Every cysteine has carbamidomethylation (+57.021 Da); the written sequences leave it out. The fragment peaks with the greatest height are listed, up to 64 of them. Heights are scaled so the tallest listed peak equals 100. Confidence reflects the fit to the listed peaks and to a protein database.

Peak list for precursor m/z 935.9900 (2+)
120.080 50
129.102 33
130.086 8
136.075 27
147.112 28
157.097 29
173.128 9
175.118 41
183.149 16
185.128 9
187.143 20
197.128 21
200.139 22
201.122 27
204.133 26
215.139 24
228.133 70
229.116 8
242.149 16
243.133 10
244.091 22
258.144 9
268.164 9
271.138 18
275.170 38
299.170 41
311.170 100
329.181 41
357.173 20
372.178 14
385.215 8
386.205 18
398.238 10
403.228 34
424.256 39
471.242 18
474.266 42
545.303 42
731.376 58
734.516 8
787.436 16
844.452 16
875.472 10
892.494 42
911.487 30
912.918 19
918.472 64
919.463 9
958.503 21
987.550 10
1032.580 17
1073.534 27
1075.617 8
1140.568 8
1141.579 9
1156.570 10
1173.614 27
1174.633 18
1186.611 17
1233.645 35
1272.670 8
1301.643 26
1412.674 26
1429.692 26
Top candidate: [Carbamyl]-ALTLQDLDNIWAAQAGK
Reliability: 90%
Monoisotopic mass: 1869.9585 Da | Precursor mass error: +3.7 ppm | Intensity explained: 62% | Bonds covered: 15 of 16 | Precursor neutral mass: 1869.965 Da | Residues the ladder does not order: A1-L2
Annotation:
mz,ion
147.112,y1
204.133,y2
275.170,y3
403.228,y4
474.266,y5
545.303,y6
731.376,y7
844.452,y8
958.503,y9
1073.534,y10
1186.611,y11
1301.643,y12
1429.692,y13
228.133,b2
329.181,b3
1140.568,b10
129.102,y1-H2O
130.086,y1-NH3
258.144,y3-NH3
385.215,y4-H2O
386.205,y4-NH3
471.242,y9-NH3^2
1412.674,y13-NH3
311.170,b3-H2O
424.256,b4-H2O
200.139,a2
187.143,internal LT-CO
197.128,internal LT-H2O
201.122,internal DL-CO
215.139,internal LT
229.116,internal DL
242.149,internal LQ
244.091,internal QD
271.138,internal AAQ
357.173,internal LQD
1141.579,b10 M+1

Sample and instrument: The sample originates from Homo sapiens. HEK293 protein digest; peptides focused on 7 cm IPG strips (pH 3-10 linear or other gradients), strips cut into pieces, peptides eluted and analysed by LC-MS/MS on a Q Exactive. Conditions of this sample: run type: fraction series; strain: HEK293; material: cells; dose: 1 mg peptide; fraction: 01. Digested with trypsin. Fragmentation type: HCD.